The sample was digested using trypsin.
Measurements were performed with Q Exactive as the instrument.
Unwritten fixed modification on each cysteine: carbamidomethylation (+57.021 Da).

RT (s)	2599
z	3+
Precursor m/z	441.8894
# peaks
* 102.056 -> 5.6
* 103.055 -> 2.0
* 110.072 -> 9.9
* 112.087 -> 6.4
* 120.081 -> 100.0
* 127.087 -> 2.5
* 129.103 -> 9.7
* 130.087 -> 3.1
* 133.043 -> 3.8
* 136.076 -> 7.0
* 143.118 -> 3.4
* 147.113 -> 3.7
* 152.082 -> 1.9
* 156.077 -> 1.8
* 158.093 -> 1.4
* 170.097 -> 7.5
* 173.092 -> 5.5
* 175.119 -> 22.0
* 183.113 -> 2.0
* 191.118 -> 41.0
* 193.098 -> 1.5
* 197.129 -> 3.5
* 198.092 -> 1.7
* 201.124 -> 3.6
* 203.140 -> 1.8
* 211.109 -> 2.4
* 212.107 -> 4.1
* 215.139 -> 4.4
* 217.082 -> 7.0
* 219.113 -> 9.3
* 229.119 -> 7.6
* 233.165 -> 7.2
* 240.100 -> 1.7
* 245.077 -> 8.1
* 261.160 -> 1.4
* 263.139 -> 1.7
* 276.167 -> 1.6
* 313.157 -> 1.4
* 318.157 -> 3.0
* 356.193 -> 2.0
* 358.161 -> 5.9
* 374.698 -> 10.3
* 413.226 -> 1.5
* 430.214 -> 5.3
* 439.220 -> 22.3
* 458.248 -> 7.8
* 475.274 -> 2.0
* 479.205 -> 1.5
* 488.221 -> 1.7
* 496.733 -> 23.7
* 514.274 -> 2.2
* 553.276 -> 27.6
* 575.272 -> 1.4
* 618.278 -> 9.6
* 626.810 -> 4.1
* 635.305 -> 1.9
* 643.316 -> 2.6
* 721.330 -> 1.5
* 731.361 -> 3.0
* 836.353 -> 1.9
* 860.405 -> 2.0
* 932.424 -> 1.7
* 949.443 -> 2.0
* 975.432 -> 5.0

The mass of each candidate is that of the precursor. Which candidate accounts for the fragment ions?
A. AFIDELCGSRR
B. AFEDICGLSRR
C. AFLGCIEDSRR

A, which is AFIDELCGSRR. How many b and y ions match? 11 for A, 6 for B and 6 for C.

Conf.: 0.99
What each peak is:
175.119: y1
475.274: y4
635.305: y5
318.157: y5(2+)
374.698: y6(2+)
439.220: y7(2+)
496.733: y8(2+)
553.276: y9(2+)
626.810: y10(2+)
219.113: b2
575.272: b10(2+)
158.093: y1-NH3
458.248: y4-NH3
618.278: y5-NH3
731.361: y6-NH3
860.405: y7-NH3
430.214: y7-H2O(2+)
488.221: y8-NH3(2+)
975.432: b9-H2O
191.118: a2
201.124: internal ID-CO
217.082: internal DE-CO
229.119: internal ID
233.165: internal FI-CO
245.077: internal DE
261.160: internal FI
358.161: internal IDE
102.056: Imm-E
112.087: Imm-R-NH3
120.081: Imm-F
133.043: Imm-C(cam)